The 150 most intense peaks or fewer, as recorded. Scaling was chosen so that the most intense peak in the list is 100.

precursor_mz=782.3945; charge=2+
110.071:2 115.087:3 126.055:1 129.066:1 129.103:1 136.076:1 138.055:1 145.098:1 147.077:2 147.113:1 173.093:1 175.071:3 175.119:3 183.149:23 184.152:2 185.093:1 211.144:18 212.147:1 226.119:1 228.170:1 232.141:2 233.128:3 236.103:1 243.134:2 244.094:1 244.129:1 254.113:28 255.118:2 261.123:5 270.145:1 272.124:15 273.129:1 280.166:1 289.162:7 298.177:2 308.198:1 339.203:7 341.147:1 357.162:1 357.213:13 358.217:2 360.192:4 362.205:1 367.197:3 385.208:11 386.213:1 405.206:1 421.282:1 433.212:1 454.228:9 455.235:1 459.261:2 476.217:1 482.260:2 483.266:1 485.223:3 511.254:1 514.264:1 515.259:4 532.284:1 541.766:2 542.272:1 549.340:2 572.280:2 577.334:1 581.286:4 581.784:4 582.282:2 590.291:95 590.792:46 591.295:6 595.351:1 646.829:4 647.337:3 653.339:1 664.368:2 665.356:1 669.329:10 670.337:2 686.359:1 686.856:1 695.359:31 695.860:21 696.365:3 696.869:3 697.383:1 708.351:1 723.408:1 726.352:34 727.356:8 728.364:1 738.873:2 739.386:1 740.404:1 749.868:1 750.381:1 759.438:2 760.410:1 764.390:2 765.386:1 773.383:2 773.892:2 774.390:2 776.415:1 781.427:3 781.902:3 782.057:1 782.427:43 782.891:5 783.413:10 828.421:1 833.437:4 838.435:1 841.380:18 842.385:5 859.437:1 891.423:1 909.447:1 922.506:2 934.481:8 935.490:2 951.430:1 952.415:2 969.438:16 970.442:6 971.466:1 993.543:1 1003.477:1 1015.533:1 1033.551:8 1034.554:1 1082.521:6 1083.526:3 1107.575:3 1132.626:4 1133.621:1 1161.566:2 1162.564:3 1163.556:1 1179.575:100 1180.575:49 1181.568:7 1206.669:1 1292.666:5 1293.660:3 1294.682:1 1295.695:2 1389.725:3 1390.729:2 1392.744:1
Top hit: SSPLPLQDGPGPEGGR - 99%
PTMs: none
Elemental formula: C66H106N20O24
Share of listed intensity explained: 80%
Backbone bonds with an ion: 14 of 15
Order taken from the database: P12-E13
What each peak is: y1 (175.119), y2 (232.141), y3 (289.162), y5 (515.259), y6 (572.280), y7 (669.329), y8 (726.352), y9 (841.380), y10 (969.438), y10^2 (485.223), y11 (1082.521), y11^2 (541.766), y12 (1179.575), y12^2 (590.291), y13 (1292.666), y13^2 (646.829), y14^2 (695.359), y15^2 (738.873), b2 (175.071), b3 (272.124), b4 (385.208), b5 (482.260), b6 (595.351), b7 (723.408), b8 (838.435), y10-H2O (951.430), y10-NH3 (952.415), y10-H2O^2 (476.217), y12-H2O (1161.566), y12-H2O^2 (581.286), y14-H2O^2 (686.359), b3-H2O (254.113), b4-H2O (367.197), b6-H2O (577.334), a2 (147.077), a3 (244.129), a4 (357.213), parent-H2O^2 (773.383), int PL-CO (183.149), int SP (185.093), int PL (211.144), int QD (244.094), int SPL-H2O (280.166), int SPL (298.177), int PLP (308.198), int PLQ (339.203), int GPEG (341.147), int PLPL (421.282), int PLQD (454.228), int PLQDG (511.254), int PLPLQ (549.340), int PLPLQD (664.368), int PL-CO+i (184.152), int PL+i (212.147), b3-H2O+i (255.118), b3+i (273.129), a4+i (358.217), b4+i (386.213), int PLQD+i (455.235), b5+i (483.266), y11^2+i (542.272), y12-H2O^2+i (581.784), y12-H2O^2+2i (582.282), y12^2+i (590.792), y12^2+2i (591.295), y13^2+i (647.337), y7+i (670.337), y14-H2O^2+i (686.856), y14^2+i (695.860), y14^2+2i (696.365), y14^2+3i (696.869), y8+i (727.356), y8+2i (728.364), y9+i (842.385), y10+i (970.442), y11+i (1083.526), y12-H2O+i (1162.564), y12+i (1180.575), y13+i (1293.660)

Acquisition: Origin (species): Rattus norvegicus. Recorded for this sample: strain: BXH6 recombinant inbred; material: liver; genotype: wild type. Proteins were digested with trypsin. Instrument = Orbitrap Exploris 480; fragmentation = HCD.